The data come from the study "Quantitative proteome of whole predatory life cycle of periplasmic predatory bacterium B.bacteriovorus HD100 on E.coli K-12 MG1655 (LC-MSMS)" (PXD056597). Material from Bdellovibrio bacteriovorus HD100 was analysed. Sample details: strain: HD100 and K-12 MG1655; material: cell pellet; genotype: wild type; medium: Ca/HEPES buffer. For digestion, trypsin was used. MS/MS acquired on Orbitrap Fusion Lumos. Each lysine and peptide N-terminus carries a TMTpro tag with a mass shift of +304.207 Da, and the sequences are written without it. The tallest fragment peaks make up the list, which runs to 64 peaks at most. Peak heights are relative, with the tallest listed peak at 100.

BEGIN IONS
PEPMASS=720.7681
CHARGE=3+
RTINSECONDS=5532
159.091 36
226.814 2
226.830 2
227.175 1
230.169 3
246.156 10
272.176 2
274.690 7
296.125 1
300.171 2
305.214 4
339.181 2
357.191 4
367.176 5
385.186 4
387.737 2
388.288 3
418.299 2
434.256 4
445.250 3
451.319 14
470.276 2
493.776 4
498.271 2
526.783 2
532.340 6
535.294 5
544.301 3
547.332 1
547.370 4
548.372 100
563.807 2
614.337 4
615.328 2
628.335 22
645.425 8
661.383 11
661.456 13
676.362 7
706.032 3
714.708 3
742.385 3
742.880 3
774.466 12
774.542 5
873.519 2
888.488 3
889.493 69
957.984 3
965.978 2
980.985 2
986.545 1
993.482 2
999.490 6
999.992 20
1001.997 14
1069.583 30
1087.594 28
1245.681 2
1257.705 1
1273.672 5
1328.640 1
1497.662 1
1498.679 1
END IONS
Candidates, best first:
1. ELNLDPTWILLPK, 99%
Formula: C90[13C]14H168N18[15N]4O26
Mass error: -1.2 ppm
Explained intensity: 67%
Bond coverage: 11 of 12
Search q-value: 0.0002
Protein match: Solute-binding protein family 3/N-terminal domain-containing protein (Bd1786, Q6MM58)
Protein positions: 65-77
Residues whose order the peaks leave open: L2-N3
Assigned peaks: 159.09 is imm. W; 227.18 is int. IL; 272.18 is int. WI-CO; 274.69 is y2^2; 300.17 is int. WI; 305.21 is tag ion; 367.18 is int. PTW-H2O; 385.19 is int. PTW; 434.26 is b1; 451.32 is y1; 498.27 is int. PTWI; 548.37 is y2; 661.38 is b3; 661.46 is y3; 774.47 is b4; 774.54 is y4; 889.49 is b5; 986.55 is b6; 1069.58 is b7-H2O; 1087.59 is b7; 1245.68 is a8; 1273.67 is b8